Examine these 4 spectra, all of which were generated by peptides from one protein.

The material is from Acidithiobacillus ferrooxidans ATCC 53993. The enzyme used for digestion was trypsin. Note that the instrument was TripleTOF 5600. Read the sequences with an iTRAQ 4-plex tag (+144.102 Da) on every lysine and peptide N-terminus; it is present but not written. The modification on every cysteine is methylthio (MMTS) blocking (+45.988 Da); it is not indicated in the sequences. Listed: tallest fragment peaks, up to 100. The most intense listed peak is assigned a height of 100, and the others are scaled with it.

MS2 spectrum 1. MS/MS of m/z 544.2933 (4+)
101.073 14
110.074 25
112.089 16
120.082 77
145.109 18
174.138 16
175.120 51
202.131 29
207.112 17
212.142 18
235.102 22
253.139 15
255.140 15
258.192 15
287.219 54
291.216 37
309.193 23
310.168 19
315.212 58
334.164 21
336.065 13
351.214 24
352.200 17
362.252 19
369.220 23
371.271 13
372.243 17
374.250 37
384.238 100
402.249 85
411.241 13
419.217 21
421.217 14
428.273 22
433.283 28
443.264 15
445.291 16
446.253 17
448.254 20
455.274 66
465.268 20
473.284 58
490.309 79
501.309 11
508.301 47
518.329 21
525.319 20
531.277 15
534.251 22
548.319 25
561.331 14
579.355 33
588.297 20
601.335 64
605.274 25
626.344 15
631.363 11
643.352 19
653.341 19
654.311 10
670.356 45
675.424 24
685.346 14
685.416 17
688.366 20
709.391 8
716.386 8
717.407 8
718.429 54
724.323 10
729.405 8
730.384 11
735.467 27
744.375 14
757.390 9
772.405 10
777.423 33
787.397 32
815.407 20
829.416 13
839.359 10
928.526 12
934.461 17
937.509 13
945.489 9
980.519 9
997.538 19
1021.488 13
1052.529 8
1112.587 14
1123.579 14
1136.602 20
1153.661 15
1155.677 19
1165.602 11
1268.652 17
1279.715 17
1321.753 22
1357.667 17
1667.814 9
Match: GLSAQSFADCLRPLPPRR
Confidence in the match: near certain
Fragment annotation: [(384.238, "b3-H2O"), (402.249, "b3"), (120.082, "immonium F"), (455.274, "b4-H2O"), (601.335, "b5"), (473.284, "b4"), (315.212, "b2"), (718.429, "y6-NH3"), (287.219, "a2"), (175.120, "y1"), (508.301, "y4-NH3"), (670.356, "y11++"), (374.250, "a3"), (787.397, "y13++"), (202.131, "b1"), (735.467, "y6"), (351.214, "internal PPR"), (428.273, "y3"), (688.366, "b6"), (525.319, "y4"), (1136.602, "y9-NH3"), (145.109, "tag ion"), (1268.652, "y10"), (174.138, "a1"), (445.291, "a4"), (1153.661, "y9"), (336.065, "internal ADC"), (411.241, "y3-NH3"), (1021.488, "b9")]

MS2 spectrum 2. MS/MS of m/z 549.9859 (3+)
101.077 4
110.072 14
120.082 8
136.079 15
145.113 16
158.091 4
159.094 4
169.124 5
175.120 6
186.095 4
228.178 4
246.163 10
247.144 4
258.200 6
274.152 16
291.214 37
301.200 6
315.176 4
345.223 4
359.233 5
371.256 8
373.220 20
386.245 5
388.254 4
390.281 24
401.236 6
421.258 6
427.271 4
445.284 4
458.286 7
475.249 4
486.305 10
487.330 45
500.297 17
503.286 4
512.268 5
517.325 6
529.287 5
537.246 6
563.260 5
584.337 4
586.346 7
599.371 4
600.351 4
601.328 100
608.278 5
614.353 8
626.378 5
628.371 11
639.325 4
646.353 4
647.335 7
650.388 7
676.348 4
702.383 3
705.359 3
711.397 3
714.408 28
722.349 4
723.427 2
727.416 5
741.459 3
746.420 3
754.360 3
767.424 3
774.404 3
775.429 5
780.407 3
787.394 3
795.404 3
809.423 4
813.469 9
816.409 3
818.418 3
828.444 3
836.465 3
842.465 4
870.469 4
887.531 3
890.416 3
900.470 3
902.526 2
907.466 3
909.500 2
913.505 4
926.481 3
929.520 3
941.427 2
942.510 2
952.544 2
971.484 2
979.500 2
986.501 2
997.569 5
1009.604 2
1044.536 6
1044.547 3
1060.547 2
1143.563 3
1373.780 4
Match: EVIDIVGQYPVK
Confidence in the match: near certain
Fragment annotation: [(601.328, "b4"), (487.330, "y3"), (291.214, "y1"), (714.408, "b5"), (390.281, "y2"), (373.220, "b2"), (274.152, "b1"), (486.305, "b3"), (813.469, "b6"), (650.388, "y4"), (345.223, "a2")]

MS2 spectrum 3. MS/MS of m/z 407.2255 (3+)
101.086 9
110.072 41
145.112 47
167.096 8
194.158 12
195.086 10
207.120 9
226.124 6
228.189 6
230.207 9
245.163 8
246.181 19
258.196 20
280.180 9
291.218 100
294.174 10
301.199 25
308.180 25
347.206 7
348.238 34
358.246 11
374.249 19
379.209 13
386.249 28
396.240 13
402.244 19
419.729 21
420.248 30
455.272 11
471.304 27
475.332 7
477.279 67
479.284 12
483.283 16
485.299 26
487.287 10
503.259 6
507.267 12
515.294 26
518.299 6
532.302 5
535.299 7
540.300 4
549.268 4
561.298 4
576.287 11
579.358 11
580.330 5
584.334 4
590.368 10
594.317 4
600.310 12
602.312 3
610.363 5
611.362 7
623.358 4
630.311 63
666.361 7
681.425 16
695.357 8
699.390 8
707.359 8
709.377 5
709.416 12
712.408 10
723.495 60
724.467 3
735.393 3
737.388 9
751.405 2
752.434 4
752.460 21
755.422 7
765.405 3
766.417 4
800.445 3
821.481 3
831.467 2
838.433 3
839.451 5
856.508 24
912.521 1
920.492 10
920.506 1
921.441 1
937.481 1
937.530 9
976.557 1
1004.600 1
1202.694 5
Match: IQEDIGEK
Confidence in the match: near certain
Fragment annotation: [(291.218, "y1"), (477.279, "y3"), (630.311, "b4"), (386.249, "b2"), (515.294, "b3"), (258.196, "b1"), (402.244, "y2-H2O"), (590.368, "y4")]

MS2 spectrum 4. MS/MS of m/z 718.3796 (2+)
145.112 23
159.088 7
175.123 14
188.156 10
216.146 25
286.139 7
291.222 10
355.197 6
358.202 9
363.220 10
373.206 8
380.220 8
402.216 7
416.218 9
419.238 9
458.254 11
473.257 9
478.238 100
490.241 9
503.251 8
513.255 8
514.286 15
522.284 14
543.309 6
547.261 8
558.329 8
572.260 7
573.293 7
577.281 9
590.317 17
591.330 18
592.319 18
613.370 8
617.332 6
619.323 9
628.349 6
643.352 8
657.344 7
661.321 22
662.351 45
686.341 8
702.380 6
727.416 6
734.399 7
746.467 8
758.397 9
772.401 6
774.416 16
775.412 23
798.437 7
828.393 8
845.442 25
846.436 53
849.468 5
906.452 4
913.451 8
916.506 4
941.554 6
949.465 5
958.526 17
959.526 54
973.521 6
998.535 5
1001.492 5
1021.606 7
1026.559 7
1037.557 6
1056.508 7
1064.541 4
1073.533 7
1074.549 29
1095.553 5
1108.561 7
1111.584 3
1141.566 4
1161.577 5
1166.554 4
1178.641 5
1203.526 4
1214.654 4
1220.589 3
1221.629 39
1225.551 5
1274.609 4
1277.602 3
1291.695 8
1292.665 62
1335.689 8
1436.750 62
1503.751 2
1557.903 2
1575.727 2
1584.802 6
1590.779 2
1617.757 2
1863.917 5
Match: AFDIALASAGAER
Confidence in the match: near certain
Fragment annotation: [(478.238, "b3"), (662.351, "b5"), (216.146, "b1"), (845.442, "y9"), (661.321, "y7"), (591.330, "b4"), (958.526, "y10"), (774.416, "y8"), (363.220, "b2"), (503.251, "y5"), (1056.508, "y11-NH3"), (1073.533, "y11")]

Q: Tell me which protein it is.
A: Sulfite reductase [NADPH] flavoprotein alpha-component (DN052_11835, A0A2W1K3P6).

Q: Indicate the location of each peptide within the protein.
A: IQEDIGEK (50-57), AFDIALASAGAER (161-173), EVIDIVGQYPVK (349-360), GLSAQSFADCLRPLPPRR (361-378).

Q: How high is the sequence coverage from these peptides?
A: Residue count: 51 covered of 588 total (9%).